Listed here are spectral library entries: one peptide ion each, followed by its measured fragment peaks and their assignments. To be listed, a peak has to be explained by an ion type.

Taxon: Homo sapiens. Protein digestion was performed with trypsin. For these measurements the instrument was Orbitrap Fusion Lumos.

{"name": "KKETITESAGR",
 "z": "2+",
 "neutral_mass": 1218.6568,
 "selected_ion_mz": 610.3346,
 "peak_list": [[257.197,13,"b2"],[368.227,9,"b3-H2O"],[390.211,15,"y4"],[546.290,28,"y10++"],[601.325,15,"precursor-H2O++"],[620.299,37,"y6"],[733.387,22,"y7"],[834.431,40,"y8"],[945.454,15,"y9-H2O"],[963.472,100,"y9"],[1091.562,33,"y10"]]}
P(correct): 99%

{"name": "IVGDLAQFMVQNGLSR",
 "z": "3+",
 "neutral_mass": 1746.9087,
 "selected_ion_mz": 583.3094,
 "peak_list": [[175.118,9,"y1"],[185.164,53,"a2"],[213.160,15,"b2"],[258.144,18,"int GLS"],[262.152,12,"y2"],[286.141,16,"int GDL"],[432.255,39,"y4"],[498.292,15,"b5"],[546.299,80,"y5"],[569.325,14,"b6"],[657.333,30,"y6-NH3"],[674.357,100,"y6"],[697.382,26,"b7"],[756.401,15,"y7-NH3"],[773.425,94,"y7"],[844.453,44,"b8"],[904.467,48,"y8"],[975.503,14,"b9"],[1051.530,46,"y9"]]}
P(correct): 99%